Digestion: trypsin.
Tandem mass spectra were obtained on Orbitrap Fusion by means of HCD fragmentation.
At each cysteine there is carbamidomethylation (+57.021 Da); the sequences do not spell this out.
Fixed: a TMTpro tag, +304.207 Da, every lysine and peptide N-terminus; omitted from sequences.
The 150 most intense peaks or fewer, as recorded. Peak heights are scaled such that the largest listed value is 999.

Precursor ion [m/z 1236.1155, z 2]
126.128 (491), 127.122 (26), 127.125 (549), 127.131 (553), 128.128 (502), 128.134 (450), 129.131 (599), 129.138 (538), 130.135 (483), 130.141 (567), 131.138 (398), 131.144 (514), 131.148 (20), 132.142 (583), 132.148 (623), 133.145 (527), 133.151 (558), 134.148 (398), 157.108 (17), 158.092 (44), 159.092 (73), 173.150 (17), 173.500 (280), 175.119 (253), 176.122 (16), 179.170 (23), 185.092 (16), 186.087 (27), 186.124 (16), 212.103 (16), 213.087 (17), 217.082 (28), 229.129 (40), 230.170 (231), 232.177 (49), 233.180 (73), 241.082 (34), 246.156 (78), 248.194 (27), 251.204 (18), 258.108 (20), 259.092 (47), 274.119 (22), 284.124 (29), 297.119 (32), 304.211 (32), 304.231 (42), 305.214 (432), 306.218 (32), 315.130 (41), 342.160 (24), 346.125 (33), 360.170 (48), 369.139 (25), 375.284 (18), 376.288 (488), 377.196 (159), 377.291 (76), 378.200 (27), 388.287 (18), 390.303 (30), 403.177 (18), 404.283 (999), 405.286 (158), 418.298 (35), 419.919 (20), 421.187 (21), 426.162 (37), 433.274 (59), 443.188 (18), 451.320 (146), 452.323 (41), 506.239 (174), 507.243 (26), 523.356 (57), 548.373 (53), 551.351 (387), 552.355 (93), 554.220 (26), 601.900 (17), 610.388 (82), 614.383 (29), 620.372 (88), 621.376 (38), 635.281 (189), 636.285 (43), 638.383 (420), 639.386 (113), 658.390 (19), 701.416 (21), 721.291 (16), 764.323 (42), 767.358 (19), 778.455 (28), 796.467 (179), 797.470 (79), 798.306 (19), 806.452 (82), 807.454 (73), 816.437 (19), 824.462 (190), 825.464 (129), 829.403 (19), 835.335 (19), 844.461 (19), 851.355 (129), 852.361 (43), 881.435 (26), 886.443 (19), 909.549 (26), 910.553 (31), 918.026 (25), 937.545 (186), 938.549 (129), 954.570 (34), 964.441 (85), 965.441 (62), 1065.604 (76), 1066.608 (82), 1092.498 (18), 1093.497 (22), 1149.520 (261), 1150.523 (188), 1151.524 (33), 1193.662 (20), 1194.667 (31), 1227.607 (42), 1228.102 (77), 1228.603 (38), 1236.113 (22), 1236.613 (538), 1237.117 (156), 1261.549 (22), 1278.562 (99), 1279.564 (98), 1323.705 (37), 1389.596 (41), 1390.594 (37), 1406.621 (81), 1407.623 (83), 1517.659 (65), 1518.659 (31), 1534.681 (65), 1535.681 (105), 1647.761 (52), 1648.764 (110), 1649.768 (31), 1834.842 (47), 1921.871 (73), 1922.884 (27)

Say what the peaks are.
ion	m/z
y1+	175.119
y2+	246.156
y3+	377.196
y4+	506.239
y5+	635.281
y6+	764.323
y7+	851.355
y8+	964.441
y9+	1092.498
y10+	1149.520
y11+	1278.562
y12+	1406.621
y13+	1534.681
y14+	1647.761
b1+	404.283
b2+	551.351
b3+	638.383
b4+	824.462
b5+	937.545
b6+	1065.604
b7+	1193.662
y1-H2O+	157.108
y1-NH3+	158.092
y2-NH3+	229.129
y3-NH3+	360.170
y12-NH3+	1389.596
y13-NH3+	1517.659
b3-H2O+	620.372
b4-H2O+	806.452
a1+	376.288
a2+	523.356
a3+	610.388
a4+	796.467
a5+	909.549
precursor-NH3++	1227.607
precursor++	1236.113
int. GQ	186.087
int. SE	217.082
int. EE-H2O	241.082
int. QE	258.108
int. EE	259.092
int. SW	274.119
int. QEG-H2O	297.119
int. QEG	315.130
int. SEE	346.125
int. FSW-H2O	403.177
int. FSW	421.187
int. QQEG	443.188
immonium W	159.092
tag ion	305.214
reporter ion	126.128
reporter ion	127.122
reporter ion	127.125
reporter ion	127.131
reporter ion	128.128
reporter ion	128.134
reporter ion	129.131
reporter ion	129.138
reporter ion	130.135
reporter ion	130.141
reporter ion	131.138
reporter ion	131.144
reporter ion	131.148
reporter ion	132.142
reporter ion	132.148
reporter ion	133.145
reporter ion	133.151
reporter ion	134.148
y1+ M+1	176.122
tag ion M+1	306.218
a1+ M+1	377.291
y3+ M+1	378.200
b1+ M+1	405.286
y4+ M+1	507.243
b2+ M+1	552.355
b3-H2O+ M+1	621.376
y5+ M+1	636.285
b3+ M+1	639.386
a4+ M+1	797.470
b4-H2O+ M+1	807.454
b4+ M+1	825.464
y7+ M+1	852.361
b5+ M+1	938.549
y8+ M+1	965.441
b6+ M+1	1066.608
y9+ M+1	1093.497
y10+ M+1	1150.523
y10+ M+2	1151.524
precursor-NH3++ M+1	1228.102
precursor-NH3++ M+2	1228.603
y11+ M+1	1279.564
y12-NH3+ M+1	1390.594
y12+ M+1	1407.623
y13-NH3+ M+1	1518.659
y13+ M+1	1535.681

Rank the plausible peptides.
VFSWLQQEGQLSEEEMAR (0.99)

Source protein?
Trifunctional purine biosynthetic protein adenosine-3 (Gart, A6JLG8), residues 712 to 729.

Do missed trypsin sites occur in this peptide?
No missed sites.